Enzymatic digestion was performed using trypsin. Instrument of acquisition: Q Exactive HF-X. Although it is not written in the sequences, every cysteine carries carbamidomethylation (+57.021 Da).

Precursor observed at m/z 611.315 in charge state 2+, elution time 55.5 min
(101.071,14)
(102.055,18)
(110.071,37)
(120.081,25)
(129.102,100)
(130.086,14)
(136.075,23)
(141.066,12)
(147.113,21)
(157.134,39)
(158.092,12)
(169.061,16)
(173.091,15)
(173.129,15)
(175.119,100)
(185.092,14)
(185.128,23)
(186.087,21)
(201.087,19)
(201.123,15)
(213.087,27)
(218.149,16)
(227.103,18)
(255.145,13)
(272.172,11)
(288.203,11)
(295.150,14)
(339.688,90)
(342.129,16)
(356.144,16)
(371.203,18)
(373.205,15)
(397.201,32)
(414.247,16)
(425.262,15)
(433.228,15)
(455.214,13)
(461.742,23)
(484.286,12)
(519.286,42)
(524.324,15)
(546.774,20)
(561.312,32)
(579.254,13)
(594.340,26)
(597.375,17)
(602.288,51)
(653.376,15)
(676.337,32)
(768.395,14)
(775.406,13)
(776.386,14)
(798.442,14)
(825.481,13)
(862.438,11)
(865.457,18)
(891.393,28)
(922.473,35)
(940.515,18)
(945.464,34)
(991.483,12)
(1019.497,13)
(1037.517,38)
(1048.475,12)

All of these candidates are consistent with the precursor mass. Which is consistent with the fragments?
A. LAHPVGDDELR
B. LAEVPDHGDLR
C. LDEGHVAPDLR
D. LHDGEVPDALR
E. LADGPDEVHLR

LADGPDEVHLR (E). Match counts for b and y ions: 4 for A, 4 for B, 2 for C, 2 for D and 12 for E.

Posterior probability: 0.99
Assignments: 102.055: Imm-E; 110.071: Imm-H; 157.134: a2; 158.092: y1-NH3; 175.119: y1; 185.128: b2; 288.203: y2; 342.129: internal-PDE; 425.262: y3; 433.228: y7++; 461.742: y8++; 524.324: y4; 653.376: y5; 768.395: y6; 865.457: y7; 922.473: y8; 1019.497: y9-H2O; 1037.517: y9